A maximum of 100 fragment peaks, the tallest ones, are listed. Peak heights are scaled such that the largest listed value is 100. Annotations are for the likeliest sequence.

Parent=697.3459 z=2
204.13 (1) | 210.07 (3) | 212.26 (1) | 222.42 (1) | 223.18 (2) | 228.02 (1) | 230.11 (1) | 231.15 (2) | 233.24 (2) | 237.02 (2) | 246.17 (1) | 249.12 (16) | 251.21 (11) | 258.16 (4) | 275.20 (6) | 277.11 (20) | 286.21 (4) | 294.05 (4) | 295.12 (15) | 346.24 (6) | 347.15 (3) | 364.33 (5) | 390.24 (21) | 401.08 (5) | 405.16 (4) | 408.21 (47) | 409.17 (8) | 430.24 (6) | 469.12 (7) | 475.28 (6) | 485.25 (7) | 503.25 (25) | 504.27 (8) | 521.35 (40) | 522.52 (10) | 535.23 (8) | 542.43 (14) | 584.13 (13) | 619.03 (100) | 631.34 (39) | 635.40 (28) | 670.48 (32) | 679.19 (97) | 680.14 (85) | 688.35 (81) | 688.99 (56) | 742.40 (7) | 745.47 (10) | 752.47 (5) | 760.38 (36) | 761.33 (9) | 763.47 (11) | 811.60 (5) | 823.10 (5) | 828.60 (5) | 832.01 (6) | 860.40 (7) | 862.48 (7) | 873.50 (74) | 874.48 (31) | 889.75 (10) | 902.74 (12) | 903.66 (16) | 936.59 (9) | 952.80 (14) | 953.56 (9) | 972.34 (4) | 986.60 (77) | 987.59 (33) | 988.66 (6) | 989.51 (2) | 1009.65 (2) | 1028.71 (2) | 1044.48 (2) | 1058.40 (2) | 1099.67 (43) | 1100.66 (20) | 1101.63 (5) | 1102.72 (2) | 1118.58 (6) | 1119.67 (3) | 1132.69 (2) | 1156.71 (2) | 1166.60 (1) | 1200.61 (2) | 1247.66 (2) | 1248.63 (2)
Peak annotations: [(405.16, "y3 +EEK"), (631.34, "y5 +PE"), (760.38, "y6 +E"), (873.50, "y7 +I"), (986.60, "y8 +I"), (1099.67, "y9 +L"), (619.03, "y10^2 +H"), (295.12, "b2 +[Acetyl]-DH"), (408.21, "b3 +L"), (521.35, "b4 +I"), (763.47, "b6 +IE"), (860.40, "b7 +P"), (989.51, "b8 +E"), (1118.58, "b9 +E"), (1247.66, "b10 +E"), (258.16, "y2-18"), (742.40, "y6-18"), (277.11, "b2-18"), (390.24, "b3-18"), (503.25, "b4-18"), (745.47, "b6-18"), (688.35, "parent-18^2"), (409.17, "b3 isotope"), (522.52, "b4 isotope"), (761.33, "y6 isotope"), (874.48, "y7 isotope"), (987.59, "y8 isotope"), (1100.66, "y9 isotope"), (1119.67, "b9 isotope"), (1248.63, "b10 isotope")]
Peptide: [Acetyl]-DHLIIEPEEEK
Assignment confidence: fair, 70%
Observed mass: 1392.677 Da

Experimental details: Organism of origin: Saccharomyces cerevisiae. Sample details: material: Snf2-GFP affinity purification; extract: GFP nanobody pull-down, in-gel trypsin digest. Proteins were digested with trypsin. Instrument used: Orbitrap Fusion. MS2 resolution: low (0.5 m/z tolerance).